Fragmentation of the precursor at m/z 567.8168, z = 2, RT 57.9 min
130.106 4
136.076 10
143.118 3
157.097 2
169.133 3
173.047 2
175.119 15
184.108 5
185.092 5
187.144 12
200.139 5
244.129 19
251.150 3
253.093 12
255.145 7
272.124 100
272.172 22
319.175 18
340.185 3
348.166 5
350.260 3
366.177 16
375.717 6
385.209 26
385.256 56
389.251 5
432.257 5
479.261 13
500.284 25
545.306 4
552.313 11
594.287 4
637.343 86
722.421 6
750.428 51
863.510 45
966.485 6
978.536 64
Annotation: 175.119 -> y1; 272.172 -> y2; 385.256 -> y3; 500.284 -> y4; 637.343 -> y5; 319.175 -> y5^2; 750.428 -> y6; 375.717 -> y6^2; 863.510 -> y7; 432.257 -> y7^2; 978.536 -> y8; 157.097 -> b1; 272.124 -> b2; 385.209 -> b3; 255.145 -> y2-NH3; 244.129 -> a2; 251.150 -> IH internal; 253.093 -> HD internal; 366.177 -> IHD internal; 479.261 -> DLIH internal
Peptide call: (cam)-VDLIHDLPR
Certainty: 0.90
Mods: carbamidomethylation on the N-terminus
Molecular formula: C50H83N15O15
Matched intensity: 86%
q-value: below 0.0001
Source protein: Titin (Ttn, A2ASS6)
Protein positions: 19744-19752
Residues the ladder does not order: none

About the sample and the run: In terms of species, the sample is from Mus musculus. Experimental condition: material: soleus muscle fiber sarcoplasm, laser-microdissected; extract: tryptic digest. Digest: trypsin. Measurements were performed with Q Exactive as the instrument.